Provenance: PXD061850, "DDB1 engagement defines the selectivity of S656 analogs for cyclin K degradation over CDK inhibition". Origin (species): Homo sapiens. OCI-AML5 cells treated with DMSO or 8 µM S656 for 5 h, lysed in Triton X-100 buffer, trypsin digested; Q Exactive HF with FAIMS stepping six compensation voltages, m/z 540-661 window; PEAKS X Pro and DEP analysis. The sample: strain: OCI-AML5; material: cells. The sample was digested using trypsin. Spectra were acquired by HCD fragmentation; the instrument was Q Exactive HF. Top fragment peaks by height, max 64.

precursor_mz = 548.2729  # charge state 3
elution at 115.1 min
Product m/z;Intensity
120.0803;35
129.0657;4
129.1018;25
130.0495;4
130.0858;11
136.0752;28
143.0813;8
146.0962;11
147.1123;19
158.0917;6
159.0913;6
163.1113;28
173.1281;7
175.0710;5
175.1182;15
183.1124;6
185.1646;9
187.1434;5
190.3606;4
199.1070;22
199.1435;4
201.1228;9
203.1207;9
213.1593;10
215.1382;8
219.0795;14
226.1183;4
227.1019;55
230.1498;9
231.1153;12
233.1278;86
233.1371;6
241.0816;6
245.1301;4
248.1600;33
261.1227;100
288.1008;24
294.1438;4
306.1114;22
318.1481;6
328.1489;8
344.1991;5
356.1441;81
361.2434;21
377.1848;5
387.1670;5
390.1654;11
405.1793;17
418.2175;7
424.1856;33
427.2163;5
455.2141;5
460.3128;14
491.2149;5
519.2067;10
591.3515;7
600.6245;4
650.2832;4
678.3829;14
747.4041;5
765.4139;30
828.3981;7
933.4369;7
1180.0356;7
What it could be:
#1 [+26.0157]-SFYPEEVSSMVLTK (confidence 85%)
#2 anything else (confidence 15%)
Monoisotopic mass: 1641.7960 Da | Bonds covered: 10 of 13 | Source protein: Heat shock cognate 71 kDa protein (HSPA8, P11142) | Order not fixed by the main ion series: S1-F2, P4-E5, E6-V7
Peak identities: y(1) at 147.1123; y(2) at 248.1600; y(3) at 361.2434; y(4) at 460.3128; y(5) at 591.3515; y(6) at 678.3829; y(7) at 765.4139; b(2) at 261.1227; b(3) at 424.1856; b(5) at 650.2832; y(1)-H2O at 129.1018; y(1)-NH3 at 130.0858; y(2)-H2O at 230.1498; y(7)-H2O at 747.4041; a(2) at 233.1278; internal SS at 175.0710; internal VL-CO at 185.1646; internal LT-CO at 187.1434; internal PE-CO at 199.1070; internal MV-CO at 203.1207; internal VL at 213.1593; internal LT at 215.1382; internal SM at 219.0795; internal PE at 227.1019; internal MV at 231.1153; internal SSM-H2O at 288.1008; internal SSM at 306.1114; internal SMV at 318.1481; internal MVL at 344.1991; internal PEE at 356.1441; internal YPE at 390.1654; internal VSSM at 405.1793; internal PEEV at 455.2141; internal YPEE at 519.2067; imm(F) at 120.0803; imm(Y) at 136.0752